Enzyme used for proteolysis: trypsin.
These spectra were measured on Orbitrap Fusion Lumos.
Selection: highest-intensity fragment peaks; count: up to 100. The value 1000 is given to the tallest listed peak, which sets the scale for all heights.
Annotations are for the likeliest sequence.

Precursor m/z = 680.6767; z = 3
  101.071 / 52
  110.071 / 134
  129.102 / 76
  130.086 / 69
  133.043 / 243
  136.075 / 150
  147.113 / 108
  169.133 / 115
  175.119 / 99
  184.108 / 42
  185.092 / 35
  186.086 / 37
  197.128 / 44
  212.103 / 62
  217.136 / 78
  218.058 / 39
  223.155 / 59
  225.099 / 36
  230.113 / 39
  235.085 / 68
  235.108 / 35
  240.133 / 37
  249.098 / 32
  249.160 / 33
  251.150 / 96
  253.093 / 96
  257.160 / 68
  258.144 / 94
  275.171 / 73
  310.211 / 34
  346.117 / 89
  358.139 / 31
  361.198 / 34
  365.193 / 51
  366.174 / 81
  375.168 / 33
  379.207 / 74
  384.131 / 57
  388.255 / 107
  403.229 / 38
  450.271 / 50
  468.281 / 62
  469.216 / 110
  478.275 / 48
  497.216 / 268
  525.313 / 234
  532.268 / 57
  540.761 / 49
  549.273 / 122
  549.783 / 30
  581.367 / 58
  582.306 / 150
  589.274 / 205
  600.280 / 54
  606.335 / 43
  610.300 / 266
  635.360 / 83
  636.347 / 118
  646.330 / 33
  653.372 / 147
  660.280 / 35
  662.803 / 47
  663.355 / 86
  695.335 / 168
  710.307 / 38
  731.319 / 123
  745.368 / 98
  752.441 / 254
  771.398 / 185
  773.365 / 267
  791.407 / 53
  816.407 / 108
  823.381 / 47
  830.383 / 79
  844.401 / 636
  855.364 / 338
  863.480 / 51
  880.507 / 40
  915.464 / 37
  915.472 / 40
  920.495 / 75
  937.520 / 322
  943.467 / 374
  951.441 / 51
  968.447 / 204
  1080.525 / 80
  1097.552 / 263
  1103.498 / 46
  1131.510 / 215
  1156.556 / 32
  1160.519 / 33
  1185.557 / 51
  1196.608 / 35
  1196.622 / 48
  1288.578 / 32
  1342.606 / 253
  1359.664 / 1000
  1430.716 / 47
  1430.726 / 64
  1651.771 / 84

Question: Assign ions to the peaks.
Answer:
101.071: immonium Q
110.071: immonium H
129.102: y1-H2O
130.086: y1-NH3
133.043: immonium C(cam)
136.075: immonium Y
147.113: y1
186.086: int(GQ)
217.136: a2
218.058: int(C[Carbamidomethyl]G)
223.155: int(HI-CO)
225.099: int(DH-CO)
235.108: int(YA)
251.150: int(HI)
253.093: int(DH)
257.160: y2-H2O
258.144: y2-NH3
275.171: y2
346.117: int(C[Carbamidomethyl]GQ)
365.193: int(VQH)
366.174: int(DHI)
379.207: int(QHL)
384.131: int(MDH)
388.255: y3
478.275: int(VQHL)
497.216: b4
525.313: y4
540.761: y9-NH3²⁺
549.273: y9²⁺
582.306: a5
610.300: b5
636.347: y5-NH3
653.372: y5
745.368: a6
752.441: y6
773.365: b6
816.407: a7
844.401: b7
863.480: y7-NH3
915.472: a8
920.495: y8-NH3
937.520: y8
943.467: b8
1080.525: y9-NH3
1097.552: y9
1103.498: b9
1160.519: b10
1196.622: y10
1288.578: b11
1430.716: y12

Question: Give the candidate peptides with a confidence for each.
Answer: LMDHIYAVC[Carbamidomethyl]GQVQHLQK 99%

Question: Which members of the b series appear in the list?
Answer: b4, b5, b6, b7, b8, b9, b10 and b11.

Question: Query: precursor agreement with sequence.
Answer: The calculated m/z is 680.6766, so the error is +0.1 ppm.

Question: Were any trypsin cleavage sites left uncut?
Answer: Missed sites: 0.

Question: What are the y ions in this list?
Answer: y1, y2, y3, y4, y5, y6, y8, y9, y10 and y12.